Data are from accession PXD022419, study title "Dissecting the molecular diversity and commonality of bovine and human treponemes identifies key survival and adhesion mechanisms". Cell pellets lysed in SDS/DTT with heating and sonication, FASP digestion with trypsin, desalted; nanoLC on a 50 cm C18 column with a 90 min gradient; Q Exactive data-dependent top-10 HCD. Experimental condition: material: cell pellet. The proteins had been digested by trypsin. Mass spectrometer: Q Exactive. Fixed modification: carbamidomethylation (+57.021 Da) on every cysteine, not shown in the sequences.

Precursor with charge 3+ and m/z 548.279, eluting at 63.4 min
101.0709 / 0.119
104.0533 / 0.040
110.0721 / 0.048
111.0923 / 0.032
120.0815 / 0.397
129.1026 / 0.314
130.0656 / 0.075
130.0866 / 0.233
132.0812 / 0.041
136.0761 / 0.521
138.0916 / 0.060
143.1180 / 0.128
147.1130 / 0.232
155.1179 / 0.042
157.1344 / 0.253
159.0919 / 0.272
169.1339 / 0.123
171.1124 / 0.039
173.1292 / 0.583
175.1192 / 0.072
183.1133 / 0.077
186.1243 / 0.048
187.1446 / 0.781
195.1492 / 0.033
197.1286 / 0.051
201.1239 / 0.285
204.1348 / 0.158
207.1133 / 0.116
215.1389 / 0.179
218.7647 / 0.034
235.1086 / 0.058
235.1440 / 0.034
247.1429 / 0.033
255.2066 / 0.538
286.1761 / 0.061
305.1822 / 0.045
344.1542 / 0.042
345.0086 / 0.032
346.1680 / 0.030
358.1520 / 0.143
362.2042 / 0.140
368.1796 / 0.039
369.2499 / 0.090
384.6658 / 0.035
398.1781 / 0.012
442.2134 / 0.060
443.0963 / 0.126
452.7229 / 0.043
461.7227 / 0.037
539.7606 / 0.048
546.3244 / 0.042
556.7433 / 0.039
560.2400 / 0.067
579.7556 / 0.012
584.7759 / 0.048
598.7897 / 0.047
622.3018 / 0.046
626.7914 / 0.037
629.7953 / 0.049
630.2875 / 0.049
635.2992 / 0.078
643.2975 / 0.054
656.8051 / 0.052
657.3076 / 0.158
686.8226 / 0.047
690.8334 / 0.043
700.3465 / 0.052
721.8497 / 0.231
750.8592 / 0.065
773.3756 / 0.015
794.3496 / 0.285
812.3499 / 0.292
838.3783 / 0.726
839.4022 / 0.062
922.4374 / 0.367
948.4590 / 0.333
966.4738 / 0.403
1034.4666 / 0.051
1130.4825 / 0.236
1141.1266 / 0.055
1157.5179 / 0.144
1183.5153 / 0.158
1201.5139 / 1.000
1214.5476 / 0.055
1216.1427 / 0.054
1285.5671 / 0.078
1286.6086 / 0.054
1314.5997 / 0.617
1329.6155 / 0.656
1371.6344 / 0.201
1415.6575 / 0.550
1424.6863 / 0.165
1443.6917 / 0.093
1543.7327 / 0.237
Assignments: {"147.1130": "y1 +K", "204.1348": "y2 +G", "305.1822": "y3 +T", "362.2042": "y4 +G", "546.3244": "y6 +AI", "629.7953": "y11^2", "1329.6155": "y12 +A", "721.8497": "y13^2 +I", "201.1239": "b2 +VT", "812.3499": "b7", "129.1026": "y1-H2O", "130.0866": "y1-NH3", "186.1243": "y2-H2O", "656.8051": "y12-NH3^2", "1424.6863": "y13-H2O", "183.1133": "b2-H2O", "173.1292": "a2", "286.1761": "int. TIA", "136.0761": "Imm-Y", "159.0919": "Imm-W"}
Putative peptide: VTIAYEPVWAIGTGK with a calcium ion in place of two protons (+37.947 Da) (unlocalised)
Probability: 0.90